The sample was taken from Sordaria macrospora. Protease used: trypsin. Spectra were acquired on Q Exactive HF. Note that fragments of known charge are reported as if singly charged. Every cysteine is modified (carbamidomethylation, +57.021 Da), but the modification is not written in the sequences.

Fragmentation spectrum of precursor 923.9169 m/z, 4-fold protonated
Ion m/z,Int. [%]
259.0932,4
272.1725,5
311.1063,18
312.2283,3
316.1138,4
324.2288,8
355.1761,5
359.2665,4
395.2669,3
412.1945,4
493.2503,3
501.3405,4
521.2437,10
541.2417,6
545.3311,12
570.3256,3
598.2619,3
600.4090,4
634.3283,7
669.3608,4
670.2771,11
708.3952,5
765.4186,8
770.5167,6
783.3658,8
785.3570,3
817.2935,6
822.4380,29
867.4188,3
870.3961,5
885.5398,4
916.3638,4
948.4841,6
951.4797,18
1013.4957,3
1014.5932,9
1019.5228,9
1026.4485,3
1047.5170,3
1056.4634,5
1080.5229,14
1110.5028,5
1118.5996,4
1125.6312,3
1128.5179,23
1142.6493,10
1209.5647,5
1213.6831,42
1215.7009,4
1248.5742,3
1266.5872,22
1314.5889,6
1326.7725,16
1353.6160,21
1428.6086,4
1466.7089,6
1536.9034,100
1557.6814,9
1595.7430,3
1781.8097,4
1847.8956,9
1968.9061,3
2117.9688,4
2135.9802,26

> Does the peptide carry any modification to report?
No, none to report.

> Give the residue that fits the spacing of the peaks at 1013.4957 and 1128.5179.
Taking the difference yields 115.0222, in agreement with aspartate (D), residue mass 115.0269.

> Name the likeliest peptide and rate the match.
{"VLVGGGGESEQDWGGEPAWGEELSGEEEGGYGELVK": "99%"}

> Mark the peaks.
y8 at 822.4380 | y20 at 2135.9802 | b12 at 1128.5179 | y12 at 1266.5872 | y13 at 1353.6160 | y9 at 951.4797 | y10 at 1080.5229 | y5 at 545.3311 | b16 at 1557.6814 | y7 at 765.4186 | int PAWGE at 541.2417 | b13 at 1314.5889 | y14 at 1466.7089 | b12-H2O at 1110.5028 | y6 at 708.3952 | y11 at 1209.5647 | int PAW at 355.1761 | b8 at 669.3608 | y3 at 359.2665 | int GEE at 316.1138 | y20-H2O at 2117.9688 | y17 at 1781.8097 | b11 at 1013.4957 | y15 at 1595.7430 | y12-H2O at 1248.5742 | b10-H2O at 867.4188 | b3 at 312.2283

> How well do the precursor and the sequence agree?
With a calculated m/z of 923.9182, the error comes to -1.4 ppm.

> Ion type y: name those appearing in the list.
y3, y5, y6, y7, y8, y9, y10, y11, y12, y13, y14, y15, y17 and y20.

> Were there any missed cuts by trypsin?
Missed cleavages: none.